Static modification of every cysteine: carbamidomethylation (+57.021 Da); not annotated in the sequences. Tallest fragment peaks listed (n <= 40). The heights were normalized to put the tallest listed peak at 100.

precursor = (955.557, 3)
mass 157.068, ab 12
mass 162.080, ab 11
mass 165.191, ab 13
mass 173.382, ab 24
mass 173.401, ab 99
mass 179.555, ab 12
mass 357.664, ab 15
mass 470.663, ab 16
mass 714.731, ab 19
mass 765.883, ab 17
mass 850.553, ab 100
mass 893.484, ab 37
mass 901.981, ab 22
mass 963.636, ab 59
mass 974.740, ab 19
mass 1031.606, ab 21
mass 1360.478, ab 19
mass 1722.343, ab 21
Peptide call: VIIAGAGGAAHLPGMIASNTVLPVIGVPIR [60%]
Peak identities: y8 at 850.553, y9 at 963.636, b20-NH3^2+ at 893.484, b20^2+ at 901.981, b12 at 1031.606

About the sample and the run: Sample: Ferrimicrobium acidiphilum DSM 19497. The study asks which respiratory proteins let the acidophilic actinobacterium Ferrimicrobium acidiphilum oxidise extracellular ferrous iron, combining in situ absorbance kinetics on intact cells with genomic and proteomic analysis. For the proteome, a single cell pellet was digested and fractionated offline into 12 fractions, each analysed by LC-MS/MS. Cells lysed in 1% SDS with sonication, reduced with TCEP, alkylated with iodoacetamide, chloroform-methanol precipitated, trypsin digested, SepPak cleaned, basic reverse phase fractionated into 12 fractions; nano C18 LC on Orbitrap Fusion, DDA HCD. The sample: run type: fraction series; strain: DSM 19497; material: cells; fraction: basic reverse phase fraction 08. The peptides result from digestion with trypsin. Which instrument and fragmentation? Orbitrap Fusion and HCD.